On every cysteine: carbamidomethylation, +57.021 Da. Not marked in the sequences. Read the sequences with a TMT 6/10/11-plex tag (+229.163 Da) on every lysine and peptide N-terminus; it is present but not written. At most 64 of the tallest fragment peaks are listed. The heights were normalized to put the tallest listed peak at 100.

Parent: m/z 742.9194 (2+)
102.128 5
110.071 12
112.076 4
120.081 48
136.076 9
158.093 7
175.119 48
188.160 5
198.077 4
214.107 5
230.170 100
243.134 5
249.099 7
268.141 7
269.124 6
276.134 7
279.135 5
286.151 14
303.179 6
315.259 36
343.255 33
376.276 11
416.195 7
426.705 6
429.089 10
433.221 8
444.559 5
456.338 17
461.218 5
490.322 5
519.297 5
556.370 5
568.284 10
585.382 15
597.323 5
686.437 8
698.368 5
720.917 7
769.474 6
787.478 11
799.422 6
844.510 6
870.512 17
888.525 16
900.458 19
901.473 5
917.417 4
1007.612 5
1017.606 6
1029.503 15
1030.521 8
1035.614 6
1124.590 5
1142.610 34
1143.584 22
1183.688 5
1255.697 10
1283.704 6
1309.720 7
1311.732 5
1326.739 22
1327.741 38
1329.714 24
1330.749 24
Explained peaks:
| m/z | ion |
|---|---|
| 175.12 | y1 |
| 303.18 | y2 |
| 597.32 | y4 |
| 698.37 | y5 |
| 799.42 | y6 |
| 900.46 | y7 |
| 1029.50 | y8 |
| 343.26 | b1 |
| 456.34 | b2 |
| 585.38 | b3 |
| 686.44 | b4 |
| 787.48 | b5 |
| 888.53 | b6 |
| 158.09 | y1-NH3 |
| 286.15 | y2-NH3 |
| 433.22 | y3-NH3 |
| 1124.59 | y9-H2O |
| 769.47 | b5-H2O |
| 870.51 | b6-H2O |
| 315.26 | a1 |
| 243.13 | LE internal |
| 276.13 | FQ internal |
| 120.08 | imm(F) |
| 230.17 | cleaved tag |
Match: ILETTTFFQR
Certainty: almost certain, 99%
Alternatives: -
Molecular formula: C66[13C]4H110N15[15N]O19
Calculated mass: 1483.8238 Da
Bond coverage: 8 of 9
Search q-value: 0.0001
Neutral mass: 1483.824 Da

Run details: Sample source (organism): Rattus norvegicus. The study asks how glucose stimulation changes protein phosphorylation and kinase activity over time in insulin-secreting rat beta-cells. INS-1E cells were exposed to high glucose (16.7 mM) or kept at low glucose (2.5 mM) for 5, 30 and 60 min. Samples were TMT10plex-multiplexed, so each run holds several conditions, and both phospho-enriched and non-enriched fractions were analysed. Conditions of this sample: strain: INS-1E; material: cell lysate; medium: Krebs-Ringer bicarbonate HEPES buffer; multiplexed conditions: high glucose 16.7 mM and low glucose 2.5 mM at 5, 30 and 60 min. Enzymatic digestion was performed using trypsin. Measured on LTQ Orbitrap Elite.